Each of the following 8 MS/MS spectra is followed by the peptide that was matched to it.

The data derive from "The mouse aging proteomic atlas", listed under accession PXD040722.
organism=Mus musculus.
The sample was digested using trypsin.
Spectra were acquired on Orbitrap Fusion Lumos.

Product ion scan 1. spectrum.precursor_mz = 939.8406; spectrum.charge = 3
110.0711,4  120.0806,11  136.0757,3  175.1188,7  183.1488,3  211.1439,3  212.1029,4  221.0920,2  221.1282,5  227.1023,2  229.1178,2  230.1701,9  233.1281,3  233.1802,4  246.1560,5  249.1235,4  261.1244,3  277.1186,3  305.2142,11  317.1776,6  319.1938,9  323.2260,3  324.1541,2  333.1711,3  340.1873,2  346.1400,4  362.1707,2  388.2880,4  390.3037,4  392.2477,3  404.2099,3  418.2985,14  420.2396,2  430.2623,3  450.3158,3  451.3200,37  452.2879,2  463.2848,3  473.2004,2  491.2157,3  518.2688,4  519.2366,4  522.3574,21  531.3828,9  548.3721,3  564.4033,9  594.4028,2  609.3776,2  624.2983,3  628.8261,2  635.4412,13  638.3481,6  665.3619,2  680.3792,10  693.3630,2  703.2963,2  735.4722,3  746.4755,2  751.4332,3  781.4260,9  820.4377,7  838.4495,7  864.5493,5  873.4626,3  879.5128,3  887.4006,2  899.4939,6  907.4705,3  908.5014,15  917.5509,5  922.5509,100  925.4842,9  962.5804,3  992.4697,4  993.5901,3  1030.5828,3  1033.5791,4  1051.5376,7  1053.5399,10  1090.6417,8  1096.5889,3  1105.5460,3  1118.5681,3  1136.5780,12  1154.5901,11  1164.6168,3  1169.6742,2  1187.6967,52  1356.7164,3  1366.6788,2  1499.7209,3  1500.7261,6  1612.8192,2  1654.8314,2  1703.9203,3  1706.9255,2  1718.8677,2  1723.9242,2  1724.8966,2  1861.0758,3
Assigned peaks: 120.0806 imm(F), 305.2142 whole tag, 324.1541 internal-PPE, 390.3037 a1, 418.2985 b1, 451.3200 y1, 531.3828 b2, 564.4033 y2, 624.2983 internal-PPETQA, 635.4412 y3, 680.3792 b3, 746.4755 y4-NH3, 781.4260 b4, 820.4377 b5-H2O, 838.4495 b5, 864.5493 y5, 907.4705 b6-H2O, 925.4842 b6, 993.5901 y6, 1053.5399 b7, 1090.6417 y7, 1136.5780 b8-H2O, 1154.5901 b8, 1187.6967 y8, 1499.7209 b11-H2O
Candidate: [+304.2071]-LLC[+45.9877]TGSQTFESLPPETQALK[+304.2071], very likely
From protein: Elongation factor-like GTPase 1 (Efl1, Q8C0D5)
Neutral mass: 2816.500 Da

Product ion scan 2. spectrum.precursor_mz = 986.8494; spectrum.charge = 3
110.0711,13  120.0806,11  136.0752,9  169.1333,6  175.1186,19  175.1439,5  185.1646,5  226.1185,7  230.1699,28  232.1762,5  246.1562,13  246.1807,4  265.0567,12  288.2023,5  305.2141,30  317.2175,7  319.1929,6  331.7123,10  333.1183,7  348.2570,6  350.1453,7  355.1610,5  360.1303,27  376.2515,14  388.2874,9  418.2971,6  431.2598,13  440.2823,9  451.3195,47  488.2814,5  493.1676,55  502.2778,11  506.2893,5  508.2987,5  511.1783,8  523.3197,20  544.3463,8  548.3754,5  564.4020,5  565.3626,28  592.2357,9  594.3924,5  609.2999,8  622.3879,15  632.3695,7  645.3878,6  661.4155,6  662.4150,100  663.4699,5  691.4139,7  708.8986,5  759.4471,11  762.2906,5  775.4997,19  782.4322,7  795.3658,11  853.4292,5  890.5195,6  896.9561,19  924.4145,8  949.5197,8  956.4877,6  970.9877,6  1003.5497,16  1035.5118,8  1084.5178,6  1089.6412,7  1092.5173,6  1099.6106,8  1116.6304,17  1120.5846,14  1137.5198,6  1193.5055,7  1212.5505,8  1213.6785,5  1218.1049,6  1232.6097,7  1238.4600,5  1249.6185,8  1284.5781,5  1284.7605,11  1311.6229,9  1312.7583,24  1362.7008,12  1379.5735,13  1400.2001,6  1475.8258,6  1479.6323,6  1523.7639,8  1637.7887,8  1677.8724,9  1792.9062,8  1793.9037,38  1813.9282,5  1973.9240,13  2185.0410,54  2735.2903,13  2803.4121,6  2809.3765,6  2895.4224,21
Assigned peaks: 120.0806 imm(F), 136.0752 imm(Y), 305.2141 whole tag, 331.7123 y3++, 355.1610 internal-PQE, 451.3195 y1, 502.2778 b6++, 565.3626 y2, 632.3695 b3-NH3, 645.3878 y3-NH3, 662.4150 y3, 775.4997 y4, 890.5195 y5, 896.9561 b13++, 1003.5497 b6, 1092.5173 b16++, 1099.6106 b7-NH3, 1116.6304 b7, 1213.6785 b8, 1284.7605 a9, 1312.7583 b9, 1475.8258 b10, 1677.8724 b12, 1792.9062 b13
Candidate: [TMTpro]-TSRPQELPVYSDDFEDLPNK[TMTpro], near certain
Chemical formula: C119[13C]14H206N28[15N]4O43
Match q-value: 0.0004
From protein: Histone-lysine N-methyltransferase SETD2 (Setd2, E9Q5F9)
Neutral mass: 2957.526 Da

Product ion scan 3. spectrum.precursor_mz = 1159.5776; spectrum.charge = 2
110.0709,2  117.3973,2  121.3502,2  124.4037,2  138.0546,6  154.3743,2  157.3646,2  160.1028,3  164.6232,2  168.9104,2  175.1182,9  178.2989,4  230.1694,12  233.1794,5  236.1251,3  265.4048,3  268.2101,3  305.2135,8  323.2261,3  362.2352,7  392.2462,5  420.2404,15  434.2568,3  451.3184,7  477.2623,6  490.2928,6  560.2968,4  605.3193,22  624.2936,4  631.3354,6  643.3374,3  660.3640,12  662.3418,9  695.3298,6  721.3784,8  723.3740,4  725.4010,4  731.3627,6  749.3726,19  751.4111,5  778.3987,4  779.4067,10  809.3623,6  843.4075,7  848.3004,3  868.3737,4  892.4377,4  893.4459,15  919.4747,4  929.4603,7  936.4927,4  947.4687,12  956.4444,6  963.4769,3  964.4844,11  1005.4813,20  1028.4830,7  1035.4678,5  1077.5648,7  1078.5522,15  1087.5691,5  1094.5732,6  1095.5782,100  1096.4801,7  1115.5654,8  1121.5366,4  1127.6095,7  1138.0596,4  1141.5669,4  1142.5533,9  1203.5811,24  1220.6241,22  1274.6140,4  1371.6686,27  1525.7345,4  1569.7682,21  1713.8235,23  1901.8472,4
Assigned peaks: 175.1182 y1, 305.2135 whole tag, 362.2352 b1, 490.2928 b2, 605.3193 b3, 643.3374 y6-NH3, 660.3640 y6, 662.3418 b4, 721.3784 a5, 731.3627 b5-H2O, 749.3726 b5, 809.3623 y7, 919.4747 a7, 929.4603 b7-H2O, 947.4687 b7, 1005.4813 y9, 1087.5691 a9, 1115.5654 b9, 1203.5811 y11, 1274.6140 y12, 1371.6686 y13, 1569.7682 y15, 1713.8235 y17
Candidate: [+304.2071]-GQDGSPTPAPTPVC[+45.9877]PSTSLR, very likely
From protein: Cullin-9 (Cul9, Q80TT8)
Neutral mass: 2317.141 Da

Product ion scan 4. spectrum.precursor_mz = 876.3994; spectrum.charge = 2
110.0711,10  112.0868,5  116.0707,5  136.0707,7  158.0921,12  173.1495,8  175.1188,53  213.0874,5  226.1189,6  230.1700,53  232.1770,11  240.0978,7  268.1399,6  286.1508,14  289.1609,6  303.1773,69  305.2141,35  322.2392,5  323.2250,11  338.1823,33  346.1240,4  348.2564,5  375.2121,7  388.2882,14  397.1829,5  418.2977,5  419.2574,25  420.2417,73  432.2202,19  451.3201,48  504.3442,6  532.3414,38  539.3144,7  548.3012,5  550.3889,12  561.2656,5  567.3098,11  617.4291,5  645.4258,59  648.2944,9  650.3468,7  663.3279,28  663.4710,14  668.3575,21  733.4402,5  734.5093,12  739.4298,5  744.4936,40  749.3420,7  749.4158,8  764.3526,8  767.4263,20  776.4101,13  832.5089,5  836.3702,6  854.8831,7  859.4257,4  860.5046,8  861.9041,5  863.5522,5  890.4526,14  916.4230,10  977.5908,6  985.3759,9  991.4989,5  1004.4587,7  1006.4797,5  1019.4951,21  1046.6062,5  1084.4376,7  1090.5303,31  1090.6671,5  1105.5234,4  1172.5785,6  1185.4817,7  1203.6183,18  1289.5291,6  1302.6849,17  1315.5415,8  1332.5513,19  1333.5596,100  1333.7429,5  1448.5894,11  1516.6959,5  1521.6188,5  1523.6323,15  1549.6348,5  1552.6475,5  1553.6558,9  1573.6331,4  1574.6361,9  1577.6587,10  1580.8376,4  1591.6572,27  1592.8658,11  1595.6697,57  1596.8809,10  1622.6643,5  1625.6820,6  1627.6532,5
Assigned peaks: 112.0868 imm(R-NH3), 158.0921 y1-NH3, 175.1188 y1, 286.1508 y2-NH3, 303.1773 y2, 305.2141 whole tag, 346.1240 internal-SEE, 420.2417 b1, 432.2202 y3, 539.3144 a2, 561.2656 y4, 567.3098 b2, 648.2944 y5, 650.3468 b3-H2O, 668.3575 b3, 739.4298 a4, 749.3420 y6, 749.4158 b4-H2O, 767.4263 b4, 836.3702 y7, 916.4230 b5, 985.3759 y8, 1084.4376 y9, 1185.4817 y10, 1332.5513 y11
Candidate: [+304.2071]-DFTVC[+45.9877]STSEEQR, very likely
From protein: Rho guanine nucleotide exchange factor 28 (Arhgef28, P97433)
Neutral mass: 1750.784 Da

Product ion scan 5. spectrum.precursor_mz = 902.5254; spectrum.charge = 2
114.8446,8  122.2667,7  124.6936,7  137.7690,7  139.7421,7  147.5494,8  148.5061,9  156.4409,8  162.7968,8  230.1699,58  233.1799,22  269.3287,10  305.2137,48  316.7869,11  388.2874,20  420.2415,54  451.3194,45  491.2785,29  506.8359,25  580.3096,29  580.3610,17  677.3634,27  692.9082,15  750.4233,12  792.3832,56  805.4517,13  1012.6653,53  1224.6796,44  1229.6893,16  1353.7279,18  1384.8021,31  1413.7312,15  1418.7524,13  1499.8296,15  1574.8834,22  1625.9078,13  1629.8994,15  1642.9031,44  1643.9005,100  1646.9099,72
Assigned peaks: 305.2137 whole tag, 420.2415 b1, 451.3194 y1, 491.2785 b2, 580.3610 y2, 677.3634 b3, 692.9082 y6++, 792.3832 b4, 805.4517 internal-AWDK[TMTpro], 1012.6653 y3, 1224.6796 b5, 1353.7279 b6, 1384.8021 y6
Candidate: [TMTpro]-DAWDK[TMTpro]EK[TMTpro], near certain
Chemical formula: C63[13C]21H133N13[15N]6O23
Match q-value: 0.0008
From protein: Nebulin (Neb, A0A571BF58)
Neutral mass: 1803.036 Da

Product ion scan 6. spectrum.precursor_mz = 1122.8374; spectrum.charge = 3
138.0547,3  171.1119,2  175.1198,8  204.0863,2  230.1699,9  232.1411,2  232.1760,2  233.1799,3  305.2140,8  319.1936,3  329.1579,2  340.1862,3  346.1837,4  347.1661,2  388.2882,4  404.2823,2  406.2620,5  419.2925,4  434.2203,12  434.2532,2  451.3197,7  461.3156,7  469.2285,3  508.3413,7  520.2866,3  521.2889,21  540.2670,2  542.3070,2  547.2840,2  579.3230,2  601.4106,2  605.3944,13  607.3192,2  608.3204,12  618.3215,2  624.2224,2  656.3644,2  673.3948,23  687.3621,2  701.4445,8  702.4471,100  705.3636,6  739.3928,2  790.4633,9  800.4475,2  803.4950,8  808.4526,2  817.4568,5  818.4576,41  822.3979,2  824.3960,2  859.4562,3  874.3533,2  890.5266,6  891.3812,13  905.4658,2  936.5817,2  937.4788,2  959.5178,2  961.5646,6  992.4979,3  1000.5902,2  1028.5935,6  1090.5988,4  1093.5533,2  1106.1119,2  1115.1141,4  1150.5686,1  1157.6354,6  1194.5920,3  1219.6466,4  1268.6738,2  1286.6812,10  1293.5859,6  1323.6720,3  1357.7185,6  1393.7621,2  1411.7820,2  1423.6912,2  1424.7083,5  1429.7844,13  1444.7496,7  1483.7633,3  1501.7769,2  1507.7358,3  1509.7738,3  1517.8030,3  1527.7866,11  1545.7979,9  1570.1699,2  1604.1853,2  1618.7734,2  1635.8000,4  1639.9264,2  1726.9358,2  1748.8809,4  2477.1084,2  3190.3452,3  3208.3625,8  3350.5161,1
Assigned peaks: 175.1198 y1, 232.1411 y2, 305.2140 whole tag, 329.1579 y3-NH3, 346.1837 y3, 461.3156 b1, 624.2224 y5, 656.3644 b3-NH3, 673.3948 b3, 859.4562 b5, 874.3533 y8-NH3, 891.3812 y8, 1293.5859 b9, 1323.6720 y9
Candidate: [+304.2071]-RPDGEGC[+45.9877]IDENEC[+45.9877]QTK[+304.2071]PGIC[+45.9877]ENGR, very likely
From protein: Fibrillin-1 (Fbn1, Q61554)
Neutral mass: 3365.490 Da

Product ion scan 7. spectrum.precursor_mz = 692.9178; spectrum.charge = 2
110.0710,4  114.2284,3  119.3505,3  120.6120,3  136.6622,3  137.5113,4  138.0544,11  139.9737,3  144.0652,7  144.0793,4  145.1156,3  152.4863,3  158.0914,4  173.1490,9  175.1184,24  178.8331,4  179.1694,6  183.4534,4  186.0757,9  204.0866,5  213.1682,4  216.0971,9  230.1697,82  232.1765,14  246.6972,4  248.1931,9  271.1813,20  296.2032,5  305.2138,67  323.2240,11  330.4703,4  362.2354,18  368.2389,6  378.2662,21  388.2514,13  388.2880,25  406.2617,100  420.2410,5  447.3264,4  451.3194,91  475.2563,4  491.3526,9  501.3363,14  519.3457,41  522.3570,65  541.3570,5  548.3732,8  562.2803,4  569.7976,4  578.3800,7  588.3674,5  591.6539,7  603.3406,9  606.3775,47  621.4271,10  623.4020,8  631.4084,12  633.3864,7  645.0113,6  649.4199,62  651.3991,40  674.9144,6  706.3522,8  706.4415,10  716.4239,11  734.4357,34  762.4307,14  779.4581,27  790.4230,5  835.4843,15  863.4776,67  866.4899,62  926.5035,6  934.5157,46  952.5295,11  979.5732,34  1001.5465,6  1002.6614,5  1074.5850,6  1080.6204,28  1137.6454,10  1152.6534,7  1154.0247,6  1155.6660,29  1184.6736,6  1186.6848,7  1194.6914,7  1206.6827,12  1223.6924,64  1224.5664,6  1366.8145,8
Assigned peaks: 216.0971 internal-SQ, 305.2138 whole tag, 378.2662 a1, 406.2617 b1, 451.3194 y1, 491.3526 a2, 501.3363 b2-H2O, 519.3457 b2, 522.3570 y2, 578.3800 a3, 588.3674 b3-H2O, 606.3775 b3, 633.3864 y3-H2O, 651.3991 y3, 706.4415 a4, 716.4239 b4-H2O, 734.4357 b4, 762.4307 y4-NH3, 779.4581 y4, 835.4843 a5, 863.4776 b5, 866.4899 y5, 934.5157 b6, 979.5732 y6
Candidate: [TMTpro]-TLSQEAK[TMTpro], near certain
Chemical formula: C48[13C]14H107N11[15N]4O19
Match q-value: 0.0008
From protein: Collagen alpha-4(VI) chain (Col6a4, A2AX52)
Neutral mass: 1383.821 Da

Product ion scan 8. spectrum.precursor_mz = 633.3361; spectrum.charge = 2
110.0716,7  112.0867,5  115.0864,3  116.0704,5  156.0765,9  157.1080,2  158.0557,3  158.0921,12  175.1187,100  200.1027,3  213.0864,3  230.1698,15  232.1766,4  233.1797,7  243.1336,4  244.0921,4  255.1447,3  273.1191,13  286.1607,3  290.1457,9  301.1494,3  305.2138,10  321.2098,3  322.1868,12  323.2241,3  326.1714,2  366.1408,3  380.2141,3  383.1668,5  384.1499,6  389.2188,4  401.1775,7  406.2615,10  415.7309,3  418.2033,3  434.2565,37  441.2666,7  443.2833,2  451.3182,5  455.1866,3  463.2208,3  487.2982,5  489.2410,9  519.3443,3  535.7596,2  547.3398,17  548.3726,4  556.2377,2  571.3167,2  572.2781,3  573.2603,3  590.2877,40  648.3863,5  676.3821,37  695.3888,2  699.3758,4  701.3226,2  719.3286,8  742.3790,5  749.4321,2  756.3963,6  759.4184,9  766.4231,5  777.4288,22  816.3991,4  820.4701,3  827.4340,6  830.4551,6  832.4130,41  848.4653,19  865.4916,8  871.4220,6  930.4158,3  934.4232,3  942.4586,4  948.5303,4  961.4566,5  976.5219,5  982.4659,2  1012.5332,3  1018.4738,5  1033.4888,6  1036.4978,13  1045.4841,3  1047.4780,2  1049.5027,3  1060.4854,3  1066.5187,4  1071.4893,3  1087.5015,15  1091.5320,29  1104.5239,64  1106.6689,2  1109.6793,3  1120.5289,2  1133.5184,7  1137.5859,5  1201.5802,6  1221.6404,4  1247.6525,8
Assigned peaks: 112.0867 imm(R-NH3), 157.1080 y1-H2O, 158.0921 y1-NH3, 175.1187 y1, 200.1027 internal-AQ, 243.1336 internal-LE, 244.0921 internal-QD, 273.1191 y2-NH3, 290.1457 y2, 301.1494 internal-TAQ, 305.2138 whole tag, 401.1775 y3-NH3, 406.2615 a1, 418.2033 y3, 434.2565 b1, 489.2410 y4, 519.3443 a2, 547.3398 b2, 572.2781 y5-H2O, 573.2603 y5-NH3, 590.2877 y5, 648.3863 a3, 676.3821 b3, 701.3226 y6-H2O, 719.3286 y6, 749.4321 a4, 759.4184 b4-H2O, 777.4288 b4, 820.4701 a5, 830.4551 b5-H2O, 832.4130 y7, 848.4653 b5, 948.5303 a6, 976.5219 b6
Candidate: [TMTpro]-ELETAQDR, near certain
Chemical formula: C46[13C]7H89N13[15N]2O20
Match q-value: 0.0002
From protein: Nucleoprotein TPR (Tpr, F6ZDS4)
Neutral mass: 1264.658 Da